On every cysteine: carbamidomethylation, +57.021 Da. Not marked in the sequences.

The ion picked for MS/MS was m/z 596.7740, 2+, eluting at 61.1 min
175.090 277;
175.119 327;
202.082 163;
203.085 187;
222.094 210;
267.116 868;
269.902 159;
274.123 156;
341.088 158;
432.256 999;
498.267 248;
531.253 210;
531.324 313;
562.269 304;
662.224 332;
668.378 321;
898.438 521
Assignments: 175.119 y1 +R; 432.256 y4 +GSL; 531.324 y5 +V; 668.378 y6 +H; 898.438 y8 +DD; 531.253 y9^2+ +Y; 662.224 b5; 267.116 a2
Interpretation: MYDDHVGSLR (99%)
PTMs: none
Chemical formula: C50H77N15O17S
Precursor error: -0.7 ppm
Explained intensity: 68%
Backbone bonds with an ion: 6 of 9
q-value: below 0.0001
From protein: Quinoprotein ethanol dehydrogenase (exaA, Q9Z4J7)
Taxon: Pseudomonas aeruginosa
Neutral mass: 1191.533 Da
Residues whose order the peaks leave open: G7-L9

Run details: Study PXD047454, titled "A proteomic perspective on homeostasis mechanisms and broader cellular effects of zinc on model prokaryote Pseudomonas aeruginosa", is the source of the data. Species of origin: Pseudomonas aeruginosa PAO1. Experimental condition: material: cells; medium: M9 minimal medium; time: 16 h (mid-log phase). Proteins were proteolysed with trypsin. The mass spectrometer used for acquisition was Q Exactive.